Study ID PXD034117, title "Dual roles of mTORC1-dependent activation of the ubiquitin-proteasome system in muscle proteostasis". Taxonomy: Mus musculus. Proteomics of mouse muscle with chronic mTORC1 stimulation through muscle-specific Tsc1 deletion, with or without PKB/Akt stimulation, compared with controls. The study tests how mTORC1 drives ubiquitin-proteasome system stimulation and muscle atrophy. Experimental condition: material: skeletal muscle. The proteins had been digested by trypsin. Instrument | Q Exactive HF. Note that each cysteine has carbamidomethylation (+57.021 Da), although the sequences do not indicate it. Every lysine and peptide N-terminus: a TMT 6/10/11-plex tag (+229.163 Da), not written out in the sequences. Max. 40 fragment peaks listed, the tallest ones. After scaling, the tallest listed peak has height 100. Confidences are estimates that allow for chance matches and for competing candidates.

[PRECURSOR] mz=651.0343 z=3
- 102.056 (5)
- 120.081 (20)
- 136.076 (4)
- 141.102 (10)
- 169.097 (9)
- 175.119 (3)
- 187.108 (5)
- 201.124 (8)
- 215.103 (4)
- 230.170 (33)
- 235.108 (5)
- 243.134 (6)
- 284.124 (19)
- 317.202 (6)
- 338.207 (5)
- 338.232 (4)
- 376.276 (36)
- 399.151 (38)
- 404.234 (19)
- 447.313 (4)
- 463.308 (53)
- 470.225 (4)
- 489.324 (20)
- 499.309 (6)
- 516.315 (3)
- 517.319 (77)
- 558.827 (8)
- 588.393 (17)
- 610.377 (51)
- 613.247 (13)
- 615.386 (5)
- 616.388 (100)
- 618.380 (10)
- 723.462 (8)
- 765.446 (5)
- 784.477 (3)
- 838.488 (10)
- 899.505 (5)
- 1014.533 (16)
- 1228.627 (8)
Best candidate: SSLVPADDVDIFSK
Conf.: secure
Molecular formula: C82[13C]8H145N17[15N]2O28
Monoisotopic mass: 1950.0716 Da
Observed mass: 1950.081 Da
Annotation: 120.081 imm(F) | 141.102 internal PA-CO | 169.097 internal PA | 187.108 internal DV-CO | 201.124 internal SL | 215.103 internal DV | 230.170 cleaved tag | 235.108 internal FS | 284.124 internal PAD | 317.202 b(1) | 376.276 y(1) | 399.151 internal PADD | 404.234 b(2) | 463.308 y(2) | 489.324 a(3) | 499.309 b(3)-H2O | 517.319 b(3) | 588.393 a(4) | 610.377 y(3) | 613.247 internal PADDVD | 616.388 b(4) | 723.462 y(4) | 784.477 b(6) | 838.488 y(5) | 899.505 b(7) | 1014.533 b(8) | 1228.627 b(10)